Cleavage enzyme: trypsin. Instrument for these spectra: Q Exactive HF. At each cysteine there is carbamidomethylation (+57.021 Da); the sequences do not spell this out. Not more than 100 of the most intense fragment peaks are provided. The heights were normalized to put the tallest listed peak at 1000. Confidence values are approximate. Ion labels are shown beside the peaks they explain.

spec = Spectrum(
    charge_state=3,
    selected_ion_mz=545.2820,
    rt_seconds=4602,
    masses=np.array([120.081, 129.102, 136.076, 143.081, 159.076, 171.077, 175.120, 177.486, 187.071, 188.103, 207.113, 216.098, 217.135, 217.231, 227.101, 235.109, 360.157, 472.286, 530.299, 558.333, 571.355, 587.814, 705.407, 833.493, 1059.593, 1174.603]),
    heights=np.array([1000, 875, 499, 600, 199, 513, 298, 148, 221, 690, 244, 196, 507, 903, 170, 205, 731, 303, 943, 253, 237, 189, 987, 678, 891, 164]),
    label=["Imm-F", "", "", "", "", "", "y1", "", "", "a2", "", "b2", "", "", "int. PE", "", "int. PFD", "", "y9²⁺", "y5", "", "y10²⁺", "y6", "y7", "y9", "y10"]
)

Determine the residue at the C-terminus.
Arginine [R].

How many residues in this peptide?
The peptide is 14 residues long.

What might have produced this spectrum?
NTPFDPEKFAQAIR (confident)

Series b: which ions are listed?
b2.

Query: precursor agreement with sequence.
Theoretical m/z 545.2826; mass error -1.1 ppm.

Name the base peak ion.
The peak at m/z 120.081 is the ion Imm-F, which here means the immonium ion of phenylalanine.